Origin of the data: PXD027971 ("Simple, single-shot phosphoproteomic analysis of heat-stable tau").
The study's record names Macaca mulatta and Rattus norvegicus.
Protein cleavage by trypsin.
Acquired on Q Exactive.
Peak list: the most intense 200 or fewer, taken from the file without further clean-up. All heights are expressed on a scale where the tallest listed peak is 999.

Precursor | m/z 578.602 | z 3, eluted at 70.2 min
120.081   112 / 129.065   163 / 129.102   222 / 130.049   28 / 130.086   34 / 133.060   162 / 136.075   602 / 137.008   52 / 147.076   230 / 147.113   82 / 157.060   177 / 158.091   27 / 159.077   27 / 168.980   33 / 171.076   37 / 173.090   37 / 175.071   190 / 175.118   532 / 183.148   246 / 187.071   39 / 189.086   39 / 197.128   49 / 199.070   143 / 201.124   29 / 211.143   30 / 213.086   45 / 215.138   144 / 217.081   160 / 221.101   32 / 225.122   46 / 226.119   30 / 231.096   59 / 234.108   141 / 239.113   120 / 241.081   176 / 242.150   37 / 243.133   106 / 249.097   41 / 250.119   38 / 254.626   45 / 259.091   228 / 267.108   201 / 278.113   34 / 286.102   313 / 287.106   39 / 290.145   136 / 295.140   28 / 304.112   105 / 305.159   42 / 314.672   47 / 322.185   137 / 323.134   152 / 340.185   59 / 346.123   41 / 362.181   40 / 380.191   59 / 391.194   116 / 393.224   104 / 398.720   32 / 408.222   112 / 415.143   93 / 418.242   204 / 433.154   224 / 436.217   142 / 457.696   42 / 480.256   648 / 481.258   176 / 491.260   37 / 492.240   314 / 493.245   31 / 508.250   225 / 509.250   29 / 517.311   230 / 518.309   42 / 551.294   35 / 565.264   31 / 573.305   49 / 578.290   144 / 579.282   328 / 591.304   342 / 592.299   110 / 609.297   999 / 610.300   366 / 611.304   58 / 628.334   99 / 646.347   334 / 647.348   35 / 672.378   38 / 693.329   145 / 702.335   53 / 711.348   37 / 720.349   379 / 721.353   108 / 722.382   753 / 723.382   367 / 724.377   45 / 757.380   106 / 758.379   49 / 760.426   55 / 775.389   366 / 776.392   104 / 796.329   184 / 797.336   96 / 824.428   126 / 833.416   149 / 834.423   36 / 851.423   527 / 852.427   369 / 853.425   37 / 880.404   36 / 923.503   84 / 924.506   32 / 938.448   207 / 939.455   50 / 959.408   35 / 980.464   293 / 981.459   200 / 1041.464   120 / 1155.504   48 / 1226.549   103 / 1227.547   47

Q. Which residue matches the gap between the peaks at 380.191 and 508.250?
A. A gap of 128.059 fits glutamine (Q), residue mass 128.059.

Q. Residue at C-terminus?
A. Arginine (R).

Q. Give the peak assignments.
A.
y1 +R: 175.118
y2 +D: 290.145
y3 +K: 418.242
y4 +V: 517.311
y5 +E: 646.347
y6 +E: 775.389
y7 +Y: 938.448
y8 +C: 1041.464
y9 +N: 1155.504
y10 +A: 1226.549
b2 +HE: 267.108
b3 +L: 380.191
b4 +Q: 508.250
b4^2+: 254.626
b6 +AN: 693.329
b7 +C: 796.329
b8 +Y: 959.408
y1-NH3: 158.091
y5-H2O: 628.334
y5-H2O^2+: 314.672
y6-H2O: 757.380
b2-H2O: 249.097
b3-H2O: 362.181
a2: 239.113
a4: 480.256
Imm-Y: 136.075
a4 13C: 481.258
b4 13C: 509.250
y5 13C: 647.348
y6-H2O 13C: 758.379
y6 13C: 776.392
b7 13C: 797.336
y7 13C: 939.455
y10 13C: 1227.547

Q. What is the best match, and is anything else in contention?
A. HELQANCYEEVKDR, probability 99%

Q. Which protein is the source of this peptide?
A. Cofilin-1 (Cfl1, P45592, Rattus norvegicus), residues 133 to 146 (other genes whose proteins hold it: 3).

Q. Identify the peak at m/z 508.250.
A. The signal at m/z 508.250 corresponds to b4, namely the first 4 residues (HELQ), charge 1+.

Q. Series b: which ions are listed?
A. b2, b3, b4, b6, b7 and b8.